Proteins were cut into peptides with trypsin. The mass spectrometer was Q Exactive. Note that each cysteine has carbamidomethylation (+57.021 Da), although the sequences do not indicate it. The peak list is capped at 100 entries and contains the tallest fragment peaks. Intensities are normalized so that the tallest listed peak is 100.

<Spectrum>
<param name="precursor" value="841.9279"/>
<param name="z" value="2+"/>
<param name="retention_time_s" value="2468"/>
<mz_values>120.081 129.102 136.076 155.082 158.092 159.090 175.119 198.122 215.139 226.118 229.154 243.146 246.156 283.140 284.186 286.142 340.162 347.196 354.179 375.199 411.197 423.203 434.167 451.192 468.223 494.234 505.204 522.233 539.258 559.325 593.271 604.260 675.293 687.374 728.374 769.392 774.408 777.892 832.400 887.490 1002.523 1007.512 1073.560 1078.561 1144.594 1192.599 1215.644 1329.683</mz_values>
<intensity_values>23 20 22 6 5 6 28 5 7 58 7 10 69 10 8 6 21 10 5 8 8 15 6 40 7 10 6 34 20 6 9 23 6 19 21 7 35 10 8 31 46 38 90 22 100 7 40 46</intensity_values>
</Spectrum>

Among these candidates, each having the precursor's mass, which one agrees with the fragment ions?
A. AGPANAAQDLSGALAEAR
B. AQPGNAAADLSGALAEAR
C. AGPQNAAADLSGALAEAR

C
b and y ion matches: 11 for A, 15 for B and 17 for C.

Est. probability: 0.99
Fragment assignments:
mz,ion
155.082,internal-GP
158.092,y1-NH3
175.119,y1
198.122,a3
226.118,b3
246.156,y2
283.140,internal-GPQ
340.162,internal-PQN
354.179,b4
375.199,y3
411.197,internal-PQNA
451.192,b5-NH3
468.223,b5
522.233,b6-NH3
539.258,b6
559.325,y5
593.271,b7-NH3
687.374,y7
769.392,y16-NH3^2
774.408,y8
777.892,y16^2
887.490,y9
1002.523,y10
1073.560,y11
1144.594,y12
1215.644,y13
1329.683,y14